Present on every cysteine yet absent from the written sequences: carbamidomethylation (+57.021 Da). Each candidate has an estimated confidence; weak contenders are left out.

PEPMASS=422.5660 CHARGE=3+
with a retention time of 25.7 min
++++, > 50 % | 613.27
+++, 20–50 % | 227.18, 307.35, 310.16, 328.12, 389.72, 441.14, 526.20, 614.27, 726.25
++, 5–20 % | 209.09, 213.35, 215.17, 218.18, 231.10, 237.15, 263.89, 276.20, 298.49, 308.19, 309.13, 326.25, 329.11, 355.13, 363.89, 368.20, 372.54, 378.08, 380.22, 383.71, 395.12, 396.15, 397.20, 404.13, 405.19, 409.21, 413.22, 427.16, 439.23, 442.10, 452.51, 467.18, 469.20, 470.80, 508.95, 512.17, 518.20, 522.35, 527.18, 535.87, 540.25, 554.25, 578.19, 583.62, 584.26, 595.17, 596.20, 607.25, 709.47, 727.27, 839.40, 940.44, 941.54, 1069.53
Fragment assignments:
218.18	y2
355.13	y3
469.20	y4
526.20	y5
613.27	y6
307.35	y6^2+
726.25	y7
363.89	y7^2+
839.40	y8
940.44	y9
470.80	y9^2+
1069.53	y10
584.26	y11^2+
389.72	y11^3+
326.25	b3
427.16	b4
540.25	b5
596.20	y6-NH3
409.21	b4-H2O
527.18	y5 13C
614.27	y6 13C
727.27	y7 13C
941.54	y9 13C
Peptide: VPETLLSGNHAK
Assignment confidence: firm, 99%
Competing matches: -
PTMs: none; Molecular formula: C55H92N16O18; Calculated monoisotopic mass: 1264.6776 Da; Explained intensity: 48%; Cleavages seen: 10 of 11; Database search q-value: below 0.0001; Protein match: tRNA (guanine-N(1)-)-methyltransferase (trmD, O31741); Protein's organism: Bacillus subtilis

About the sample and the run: Origin (species): Bacillus subtilis subsp. subtilis NCIB 3610 = ATCC 6051 = DSM 10. Sample conditions: strain: NCIB 3610; material: pellicle biofilm cells; time: 28 h. The peptides result from digestion with trypsin. MS2 fragmentation method: HCD. Fragment masses are of low resolution, good to about 0.5 m/z.